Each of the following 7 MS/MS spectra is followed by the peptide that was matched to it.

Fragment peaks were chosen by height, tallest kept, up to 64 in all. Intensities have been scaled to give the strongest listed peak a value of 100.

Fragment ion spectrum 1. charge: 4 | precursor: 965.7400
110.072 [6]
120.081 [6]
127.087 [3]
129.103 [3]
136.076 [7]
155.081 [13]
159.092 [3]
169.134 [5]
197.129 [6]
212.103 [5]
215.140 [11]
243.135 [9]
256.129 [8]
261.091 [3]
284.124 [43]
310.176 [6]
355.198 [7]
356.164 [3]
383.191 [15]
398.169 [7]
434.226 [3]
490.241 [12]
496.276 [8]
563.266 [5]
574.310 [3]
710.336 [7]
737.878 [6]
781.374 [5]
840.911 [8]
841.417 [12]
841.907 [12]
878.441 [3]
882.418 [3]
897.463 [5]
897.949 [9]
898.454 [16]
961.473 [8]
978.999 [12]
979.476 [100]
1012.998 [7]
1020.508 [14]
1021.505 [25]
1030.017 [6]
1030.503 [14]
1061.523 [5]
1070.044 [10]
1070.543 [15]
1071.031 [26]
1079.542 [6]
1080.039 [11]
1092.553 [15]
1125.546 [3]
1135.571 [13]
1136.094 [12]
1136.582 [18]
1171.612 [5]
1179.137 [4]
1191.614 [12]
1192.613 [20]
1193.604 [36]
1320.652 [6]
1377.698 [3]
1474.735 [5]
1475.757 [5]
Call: (+42.01)-LGTIRPSSSVMNMHEIYTVLNPGEVLPTAFEASEK, probability 99%
Modifications: acetylation on the N-terminus; Bond coverage: 17 of 34
Peak assignments:
m/z 979.476: y9
m/z 284.124: int(PGE)
m/z 1193.604: b21^2+
m/z 1071.031: b19-H2O^2+
m/z 1021.505: b18-H2O^2+
m/z 1136.582: b20^2+
m/z 898.454: b16^2+
m/z 383.191: int(PGEV)
m/z 1092.553: y10
m/z 1030.503: b18^2+
m/z 155.081: int(PG)
m/z 490.241: y9^2+
m/z 1191.614: y11
m/z 841.907: b15^2+
m/z 1080.039: b19^2+
m/z 215.140: int(TI)
m/z 243.135: int(EI)
m/z 961.473: prec-NH3^4+
m/z 496.276: int(PGEVL)
m/z 710.336: y6
m/z 136.076: imm. Y
m/z 398.169: int(NPGE)
m/z 197.129: int(TI-H2O)
m/z 110.072: imm. H
m/z 120.081: imm. F
m/z 737.878: y14^2+
m/z 1320.652: y12
m/z 1474.735: y14
m/z 212.103: int(NP)
m/z 563.266: y5
m/z 1171.612: b11
m/z 781.374: y7
m/z 434.226: y4
m/z 882.418: y8
m/z 129.103: y1-H2O
m/z 1377.698: y13
m/z 127.087: int(PG-CO)

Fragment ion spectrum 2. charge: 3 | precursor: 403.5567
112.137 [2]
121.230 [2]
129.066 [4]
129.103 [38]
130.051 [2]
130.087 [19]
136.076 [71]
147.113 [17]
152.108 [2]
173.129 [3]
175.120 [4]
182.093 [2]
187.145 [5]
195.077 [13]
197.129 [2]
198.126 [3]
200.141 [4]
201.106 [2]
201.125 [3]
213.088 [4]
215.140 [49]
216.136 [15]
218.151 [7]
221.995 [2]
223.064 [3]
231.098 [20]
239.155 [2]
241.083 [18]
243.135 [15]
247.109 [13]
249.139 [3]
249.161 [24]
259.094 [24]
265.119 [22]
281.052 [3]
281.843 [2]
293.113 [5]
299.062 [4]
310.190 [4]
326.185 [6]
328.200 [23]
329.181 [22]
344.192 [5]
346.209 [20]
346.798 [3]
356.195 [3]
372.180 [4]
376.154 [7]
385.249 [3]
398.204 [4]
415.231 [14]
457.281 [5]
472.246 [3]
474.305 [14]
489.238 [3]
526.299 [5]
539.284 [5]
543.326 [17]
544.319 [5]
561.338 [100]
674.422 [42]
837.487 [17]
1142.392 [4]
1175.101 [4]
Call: IEEYISKQAK, probability 99%
Modifications: none; Bond coverage: 8 of 9
Peak assignments:
m/z 561.338: y5
m/z 136.076: imm. Y
m/z 215.140: a2
m/z 674.422: y6
m/z 129.103: y1-H2O
m/z 259.094: int(EE)
m/z 328.200: y3-H2O
m/z 265.119: int(EY-CO)
m/z 329.181: y3-NH3
m/z 346.209: y3
m/z 231.098: int(EE-CO)
m/z 130.087: y1-NH3
m/z 241.083: int(EE-H2O)
m/z 147.113: y1
m/z 837.487: y7
m/z 543.326: y5-H2O
m/z 243.135: b2
m/z 216.136: int(SK)
m/z 474.305: y4
m/z 415.231: int(SKQA)
m/z 218.151: y2
m/z 326.185: int(SKQ-H2O)
m/z 344.192: int(SKQ)
m/z 539.284: y9-H2O^2+
m/z 293.113: int(EY)
m/z 457.281: y4-NH3
m/z 200.141: y2-H2O
m/z 372.180: b3
m/z 201.125: y2-NH3
m/z 198.126: int(SK-H2O)

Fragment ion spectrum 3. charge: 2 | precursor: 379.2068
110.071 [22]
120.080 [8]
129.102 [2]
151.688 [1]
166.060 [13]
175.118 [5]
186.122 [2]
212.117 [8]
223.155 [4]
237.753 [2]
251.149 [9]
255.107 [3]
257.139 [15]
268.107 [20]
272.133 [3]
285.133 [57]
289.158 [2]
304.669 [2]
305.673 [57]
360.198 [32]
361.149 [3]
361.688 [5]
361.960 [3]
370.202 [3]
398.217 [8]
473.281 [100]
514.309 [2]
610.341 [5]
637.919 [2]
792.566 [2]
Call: FHLANR, probability 99%
Modifications: none; Bond coverage: 5 of 5
Peak assignments:
m/z 473.281: y4
m/z 305.673: y5^2+
m/z 285.133: b2
m/z 360.198: y3
m/z 110.071: imm. H
m/z 257.139: a2
m/z 251.149: int(HL)
m/z 120.080: imm. F
m/z 398.217: b3
m/z 610.341: y5
m/z 175.118: y1
m/z 223.155: int(HL-CO)
m/z 272.133: y2-NH3
m/z 370.202: prec-H2O^2+
m/z 289.158: y2

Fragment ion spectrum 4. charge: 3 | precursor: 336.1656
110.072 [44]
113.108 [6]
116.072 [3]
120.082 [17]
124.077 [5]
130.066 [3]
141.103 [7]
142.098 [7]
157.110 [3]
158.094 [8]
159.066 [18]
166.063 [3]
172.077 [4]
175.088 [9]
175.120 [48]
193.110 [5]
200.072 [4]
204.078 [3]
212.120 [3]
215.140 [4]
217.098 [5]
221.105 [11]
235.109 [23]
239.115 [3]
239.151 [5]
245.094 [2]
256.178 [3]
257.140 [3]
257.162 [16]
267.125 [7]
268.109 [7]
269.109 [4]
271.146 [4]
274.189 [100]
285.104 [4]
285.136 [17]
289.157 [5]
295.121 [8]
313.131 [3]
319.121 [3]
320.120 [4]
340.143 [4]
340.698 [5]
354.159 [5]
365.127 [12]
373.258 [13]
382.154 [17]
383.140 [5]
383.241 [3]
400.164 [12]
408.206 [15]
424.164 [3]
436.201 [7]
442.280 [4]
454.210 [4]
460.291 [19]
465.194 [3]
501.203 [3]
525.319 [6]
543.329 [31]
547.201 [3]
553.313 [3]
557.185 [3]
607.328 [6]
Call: DFHM(+15.99)SVVR, probability 99%
Modifications: oxidation on M4; Bond coverage: 5 of 7
Peak assignments:
m/z 274.189: y2
m/z 175.120: y1
m/z 110.072: imm. H
m/z 543.329: y5-CH4SO
m/z 235.109: a2
m/z 460.291: y4
m/z 382.154: b3-H2O
m/z 120.082: imm. F
m/z 285.136: int(FH)
m/z 257.162: y2-NH3
m/z 373.258: y3
m/z 400.164: b3
m/z 158.094: y1-NH3
m/z 607.328: y5
m/z 442.280: y4-H2O
m/z 285.104: int(HM(+15.99))
m/z 257.140: int(FH-CO)
m/z 256.178: y2-H2O
m/z 547.201: b4
m/z 157.110: y1-H2O
m/z 245.094: b2-H2O

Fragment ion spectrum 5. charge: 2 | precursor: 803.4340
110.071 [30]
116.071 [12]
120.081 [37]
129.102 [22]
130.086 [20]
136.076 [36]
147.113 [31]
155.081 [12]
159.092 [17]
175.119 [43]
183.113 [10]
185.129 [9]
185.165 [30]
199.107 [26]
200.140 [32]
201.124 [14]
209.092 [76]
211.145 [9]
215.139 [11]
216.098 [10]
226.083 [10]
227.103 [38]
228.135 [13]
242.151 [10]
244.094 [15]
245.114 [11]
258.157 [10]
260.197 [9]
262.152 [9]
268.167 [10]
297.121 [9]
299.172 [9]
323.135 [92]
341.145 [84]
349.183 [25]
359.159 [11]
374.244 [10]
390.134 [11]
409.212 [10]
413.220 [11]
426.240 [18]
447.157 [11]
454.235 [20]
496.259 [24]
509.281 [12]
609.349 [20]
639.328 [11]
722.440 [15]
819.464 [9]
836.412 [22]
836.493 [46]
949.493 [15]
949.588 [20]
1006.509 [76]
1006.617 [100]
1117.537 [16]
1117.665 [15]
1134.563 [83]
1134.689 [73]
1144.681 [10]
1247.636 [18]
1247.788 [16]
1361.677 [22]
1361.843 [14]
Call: (+42.01)-TTNIQGINLLFSSR, probability 90%
Modifications: acetylation on the N-terminus; Bond coverage: 6 of 13
Peak assignments:
m/z 341.145: b3-H2O
m/z 175.119: y1
m/z 227.103: b2-H2O
m/z 120.081: imm. F
m/z 349.183: y3
m/z 496.259: y4
m/z 454.235: b4-H2O
m/z 116.071: a1
m/z 359.159: b3
m/z 245.114: b2
m/z 262.152: y2

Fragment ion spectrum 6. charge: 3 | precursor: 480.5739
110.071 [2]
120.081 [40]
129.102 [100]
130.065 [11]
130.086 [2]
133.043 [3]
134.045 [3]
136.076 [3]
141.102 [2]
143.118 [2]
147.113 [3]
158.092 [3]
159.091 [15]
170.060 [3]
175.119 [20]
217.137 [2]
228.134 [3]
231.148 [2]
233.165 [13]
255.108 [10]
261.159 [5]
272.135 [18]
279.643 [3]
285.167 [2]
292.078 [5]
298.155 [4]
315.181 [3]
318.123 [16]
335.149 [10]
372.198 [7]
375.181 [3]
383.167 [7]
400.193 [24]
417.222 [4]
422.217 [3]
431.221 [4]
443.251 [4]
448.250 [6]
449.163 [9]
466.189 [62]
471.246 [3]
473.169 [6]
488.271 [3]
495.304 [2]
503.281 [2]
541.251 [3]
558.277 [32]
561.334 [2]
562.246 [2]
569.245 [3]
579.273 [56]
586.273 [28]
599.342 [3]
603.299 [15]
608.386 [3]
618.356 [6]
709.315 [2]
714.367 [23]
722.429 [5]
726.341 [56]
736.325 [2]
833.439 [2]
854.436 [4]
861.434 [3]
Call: DRQWKFIMC(+57.02)R, probability 99%
Modifications: carbamidomethylation on C9; Bond coverage: 8 of 9
Peak assignments:
m/z 466.189: y3
m/z 726.341: y5
m/z 579.273: y4
m/z 120.081: imm. F
m/z 558.277: a4
m/z 586.273: b4
m/z 400.193: b3
m/z 714.367: b5
m/z 175.119: y1
m/z 272.135: b2
m/z 318.123: y2-NH3
m/z 159.091: imm. W
m/z 233.165: int(FI-CO)
m/z 335.149: y2
m/z 255.108: b2-NH3
m/z 449.163: y3-NH3
m/z 383.167: b3-NH3
m/z 372.198: a3
m/z 292.078: int(MC(+57.02))
m/z 261.159: int(FI)
m/z 854.436: y6
m/z 431.221: b6^2+
m/z 569.245: b4-NH3
m/z 599.342: int(RQWK)
m/z 158.092: y1-NH3
m/z 471.246: int(RQW)
m/z 422.217: b6-H2O^2+
m/z 315.181: int(WK)
m/z 133.043: imm. C(cam)
m/z 861.434: b6
m/z 709.315: y5-NH3
m/z 833.439: a6
m/z 285.167: int(RQ)
m/z 562.246: y4-NH3

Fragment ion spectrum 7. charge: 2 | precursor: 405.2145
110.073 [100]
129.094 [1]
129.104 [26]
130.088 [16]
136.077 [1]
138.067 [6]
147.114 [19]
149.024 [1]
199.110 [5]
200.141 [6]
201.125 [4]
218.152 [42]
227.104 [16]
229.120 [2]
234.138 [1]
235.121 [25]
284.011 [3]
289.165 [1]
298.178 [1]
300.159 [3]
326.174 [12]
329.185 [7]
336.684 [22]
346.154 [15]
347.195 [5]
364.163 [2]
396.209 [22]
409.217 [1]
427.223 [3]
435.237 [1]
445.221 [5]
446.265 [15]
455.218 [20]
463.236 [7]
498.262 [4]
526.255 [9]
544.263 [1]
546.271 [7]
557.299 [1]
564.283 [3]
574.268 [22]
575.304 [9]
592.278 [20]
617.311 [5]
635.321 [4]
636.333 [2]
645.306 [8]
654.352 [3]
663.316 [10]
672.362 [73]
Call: HPEVEAK, probability 99%
Modifications: none; Bond coverage: 6 of 6
Peak assignments:
m/z 110.073: imm. H
m/z 672.362: y6
m/z 218.152: y2
m/z 129.104: y1-H2O
m/z 235.121: b2
m/z 396.209: prec-H2O^2+
m/z 574.268: b5-H2O
m/z 336.684: y6^2+
m/z 455.218: int(PEVE)
m/z 592.278: b5
m/z 147.114: y1
m/z 130.088: y1-NH3
m/z 227.104: int(PE)
m/z 346.154: b3-H2O
m/z 446.265: y4
m/z 326.174: int(PEV)
m/z 663.316: b6
m/z 526.255: int(PEVEA)
m/z 575.304: y5
m/z 645.306: b6-H2O
m/z 329.185: y3-H2O
m/z 463.236: b4
m/z 200.141: y2-H2O
m/z 347.195: y3
m/z 199.110: int(PE-CO)
m/z 445.221: b4-H2O
m/z 201.125: y2-NH3
m/z 635.321: a6
m/z 564.283: a5
m/z 300.159: int(VEA)
m/z 654.352: y6-H2O
m/z 364.163: b3
m/z 229.120: int(EV)
m/z 435.237: a4
m/z 557.299: y5-H2O

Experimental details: This one is from Homo sapiens. Cleaved with trypsin. Spectra were acquired by HCD fragmentation.